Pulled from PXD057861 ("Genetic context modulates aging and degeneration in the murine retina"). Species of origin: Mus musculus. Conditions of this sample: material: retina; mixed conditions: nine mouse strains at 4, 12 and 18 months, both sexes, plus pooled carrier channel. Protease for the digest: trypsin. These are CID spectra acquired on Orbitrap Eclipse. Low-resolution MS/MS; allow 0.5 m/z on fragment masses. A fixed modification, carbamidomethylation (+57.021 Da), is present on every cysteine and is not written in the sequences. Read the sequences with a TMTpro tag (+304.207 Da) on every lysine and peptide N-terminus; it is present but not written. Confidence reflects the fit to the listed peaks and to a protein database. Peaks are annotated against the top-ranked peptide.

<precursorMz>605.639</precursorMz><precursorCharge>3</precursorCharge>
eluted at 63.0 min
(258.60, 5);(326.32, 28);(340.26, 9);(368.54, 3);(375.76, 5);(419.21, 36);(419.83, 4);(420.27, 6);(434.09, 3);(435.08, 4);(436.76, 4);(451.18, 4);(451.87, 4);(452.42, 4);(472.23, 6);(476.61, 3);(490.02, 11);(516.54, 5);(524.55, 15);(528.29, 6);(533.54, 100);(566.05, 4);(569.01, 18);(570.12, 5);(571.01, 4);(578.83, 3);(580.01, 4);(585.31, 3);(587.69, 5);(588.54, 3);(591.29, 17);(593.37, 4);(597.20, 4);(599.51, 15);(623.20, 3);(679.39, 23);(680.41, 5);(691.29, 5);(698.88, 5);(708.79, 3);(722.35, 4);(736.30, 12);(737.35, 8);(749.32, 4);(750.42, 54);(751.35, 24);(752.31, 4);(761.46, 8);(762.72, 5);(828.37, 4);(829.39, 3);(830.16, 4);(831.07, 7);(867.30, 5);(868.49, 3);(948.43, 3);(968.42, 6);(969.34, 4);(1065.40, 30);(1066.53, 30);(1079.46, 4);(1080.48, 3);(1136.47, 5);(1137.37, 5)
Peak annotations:
y8++	533.54
b4+	750.42
b1+	419.21
y8+	1065.40
b4+ iso1	751.35
b3+	679.39
y9++	569.01
y8-H2O++ or y8-NH3++	524.55
y5+	736.30
b3++	340.26
y7+	968.42
y6+	867.30
b3+ iso1	680.41
y9+	1136.47
y11++	698.88
b7+	1079.46
y7+ iso1	969.34
y6+ iso1	868.49
b6+	948.43
b7+ iso1	1080.48
Putative peptide: NPYAPTMHFNYR
Reliability: 0.99
Molecular formula: C77[13C]7H120N20[15N]2O21S | Explained intensity: 57% | Backbone bonds with an ion: 6 of 11 | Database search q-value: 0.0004 | Measured neutral mass: 1813.895 Da | Stretches of unproven order: P2-Y3, H8-R12